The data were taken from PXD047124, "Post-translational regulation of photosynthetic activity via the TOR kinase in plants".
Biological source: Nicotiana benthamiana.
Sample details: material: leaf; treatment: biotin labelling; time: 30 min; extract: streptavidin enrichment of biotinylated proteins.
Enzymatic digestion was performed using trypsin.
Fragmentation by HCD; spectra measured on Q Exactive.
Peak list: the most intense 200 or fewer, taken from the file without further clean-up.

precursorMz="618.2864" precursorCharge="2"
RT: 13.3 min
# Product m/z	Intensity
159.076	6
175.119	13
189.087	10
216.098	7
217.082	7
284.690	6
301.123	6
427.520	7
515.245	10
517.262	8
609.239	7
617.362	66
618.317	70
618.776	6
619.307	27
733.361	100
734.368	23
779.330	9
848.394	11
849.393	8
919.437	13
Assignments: 175.119 = y(1) +R; 733.361 = y(6); 848.394 = y(7) +D; 189.087 = b(2) +TS; 515.245 = y(9)-H2O^2+; 216.098 = internal-SQ; 734.368 = y(6) isotope; 849.393 = y(7) isotope
Match: TSQADPSYNPR, probability 99%
Mods: none | Chemical formula: C51H78N16O20 | Calculated mass: 1234.5578 Da | Bonds covered: 4 of 10 | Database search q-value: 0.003 | Precursor neutral mass: 1234.558 Da | Order not fixed by the main ion series: T1-S2, Q3-A4, P6-P10